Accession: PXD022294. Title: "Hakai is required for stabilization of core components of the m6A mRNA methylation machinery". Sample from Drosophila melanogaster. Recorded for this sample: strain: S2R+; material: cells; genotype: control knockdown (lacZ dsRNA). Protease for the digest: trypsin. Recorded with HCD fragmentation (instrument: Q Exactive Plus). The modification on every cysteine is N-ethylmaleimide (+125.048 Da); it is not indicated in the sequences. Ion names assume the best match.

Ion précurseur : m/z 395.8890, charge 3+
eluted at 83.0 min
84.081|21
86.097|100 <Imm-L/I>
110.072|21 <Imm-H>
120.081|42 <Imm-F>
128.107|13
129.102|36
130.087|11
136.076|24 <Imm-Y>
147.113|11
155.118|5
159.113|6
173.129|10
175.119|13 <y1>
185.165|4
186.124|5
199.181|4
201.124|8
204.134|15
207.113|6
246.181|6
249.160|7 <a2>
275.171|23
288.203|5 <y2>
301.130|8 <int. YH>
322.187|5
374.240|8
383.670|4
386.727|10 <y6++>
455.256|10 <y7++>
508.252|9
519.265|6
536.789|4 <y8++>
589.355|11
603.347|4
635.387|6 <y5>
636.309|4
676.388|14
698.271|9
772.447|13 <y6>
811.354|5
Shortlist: {"LYHHSFLLR": "99%"}
Chemical formula: C57H84N16O12; Monoisotopic mass: 1184.6455 Da; Precursor mass error: -0.2 ppm; From protein: GH12955p (Wdr81, Q9VKD0); Protein positions: 1020-1028; Organism: Drosophila melanogaster; Measured neutral mass: 1184.645 Da; Order not shown by the fragments: S5-L7
Apparently also in the isolation window: FCHANIVAGK [z=3] - y1 147.113, y2 204.134, y3 275.171, y4 374.240, b5 698.271, b6 811.354